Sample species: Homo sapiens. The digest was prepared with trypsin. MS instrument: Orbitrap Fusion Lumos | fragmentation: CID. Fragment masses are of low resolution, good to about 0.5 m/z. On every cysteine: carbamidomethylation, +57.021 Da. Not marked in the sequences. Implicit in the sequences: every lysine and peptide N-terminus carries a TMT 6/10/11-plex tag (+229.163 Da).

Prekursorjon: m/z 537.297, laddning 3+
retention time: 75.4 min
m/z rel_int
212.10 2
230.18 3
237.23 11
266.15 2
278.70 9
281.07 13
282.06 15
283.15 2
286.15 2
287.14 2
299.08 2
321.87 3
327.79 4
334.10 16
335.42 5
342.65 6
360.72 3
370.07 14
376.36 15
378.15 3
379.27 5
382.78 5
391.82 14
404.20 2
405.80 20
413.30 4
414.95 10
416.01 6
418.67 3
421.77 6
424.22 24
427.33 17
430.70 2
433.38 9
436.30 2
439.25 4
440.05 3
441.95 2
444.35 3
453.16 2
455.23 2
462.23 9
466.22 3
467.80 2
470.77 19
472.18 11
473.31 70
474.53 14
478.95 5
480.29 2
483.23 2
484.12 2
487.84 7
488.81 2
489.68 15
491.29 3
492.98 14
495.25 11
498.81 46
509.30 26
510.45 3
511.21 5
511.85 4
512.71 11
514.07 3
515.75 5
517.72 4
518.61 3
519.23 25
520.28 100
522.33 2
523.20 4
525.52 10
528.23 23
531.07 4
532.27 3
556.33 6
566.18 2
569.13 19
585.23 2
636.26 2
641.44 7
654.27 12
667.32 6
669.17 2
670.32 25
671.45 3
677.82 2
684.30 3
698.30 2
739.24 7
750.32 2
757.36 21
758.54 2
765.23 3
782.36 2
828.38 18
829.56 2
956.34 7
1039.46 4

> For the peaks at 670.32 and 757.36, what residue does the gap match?
A difference of 87.04 is observed; it matches serine (S), residue mass 87.03.

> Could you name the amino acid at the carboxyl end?
It is lysine (K).

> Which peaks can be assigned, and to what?
- 376.36: y1+ +K
- 473.31: y2+ +P
- 237.23: y2++
- 654.27: y3+ +T[Phospho]
- 782.36: y4+ +Q
- 391.82: y4++
- 427.33: y5++ +A
- 470.77: y6++ +S
- 670.32: b4+
- 757.36: b5+ +S
- 828.38: b6+ +A
- 414.95: b6++
- 455.23: y2-H2O+
- 556.33: y3-H3PO4+
- 278.70: y3-H3PO4++
- 684.30: y4-H3PO4+
- 342.65: y4-H3PO4++
- 378.15: y5-H3PO4++
- 421.77: y6-H3PO4++
- 585.23: y9-H3PO4++
- 405.80: b6-H2O++
- 520.28: y7++ or b8-H3PO4++
- 671.45: b4+ isotope
- 758.54: b5+ isotope
- 829.56: b6+ isotope

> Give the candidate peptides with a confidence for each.
LMPVSAQT[Phospho]PK
Estimated confidence: secure, 99%

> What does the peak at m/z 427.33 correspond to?
m/z 427.33 represents y5++, namely the last 5 residues (AQTPK), charge 2+.

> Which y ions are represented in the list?
y1, y2, y3, y4, y5 and y6.

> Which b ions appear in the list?
b4, b5 and b6.